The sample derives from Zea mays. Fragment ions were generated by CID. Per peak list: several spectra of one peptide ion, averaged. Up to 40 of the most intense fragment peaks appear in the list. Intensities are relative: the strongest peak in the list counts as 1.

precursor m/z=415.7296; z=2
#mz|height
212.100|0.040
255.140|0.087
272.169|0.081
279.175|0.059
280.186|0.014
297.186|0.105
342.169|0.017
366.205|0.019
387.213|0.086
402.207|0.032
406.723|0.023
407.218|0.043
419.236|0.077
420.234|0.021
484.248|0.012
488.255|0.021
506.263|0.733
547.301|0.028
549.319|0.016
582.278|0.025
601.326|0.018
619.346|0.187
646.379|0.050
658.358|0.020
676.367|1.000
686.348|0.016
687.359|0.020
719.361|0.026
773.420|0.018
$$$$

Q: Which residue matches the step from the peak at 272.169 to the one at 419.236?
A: The distance between the peaks is 147.067, which fits the residue mass of phenylalanine (F), 147.068.

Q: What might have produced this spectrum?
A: {"GPGISFPR": "high"}

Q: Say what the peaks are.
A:
b3	212.100
y2-NH3	255.140
y2	272.169
y7++	387.213
y3-NH3	402.207
prec-H2O++	406.723
y3	419.236
y3 isotope	420.234
y4-H2O	488.255
y4	506.263
y5	619.346
y6-H2O	658.358
y6	676.367
y7	773.420

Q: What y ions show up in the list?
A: y2, y3, y4, y5, y6 and y7.

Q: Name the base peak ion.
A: Identity of m/z 676.367: y6 - the last 6 residues (GISFPR), charge 1+.

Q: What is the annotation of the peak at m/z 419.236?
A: The ion observed at m/z 419.236 is y3. It represents the last 3 residues (FPR), charge 1+.

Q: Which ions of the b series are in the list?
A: b3.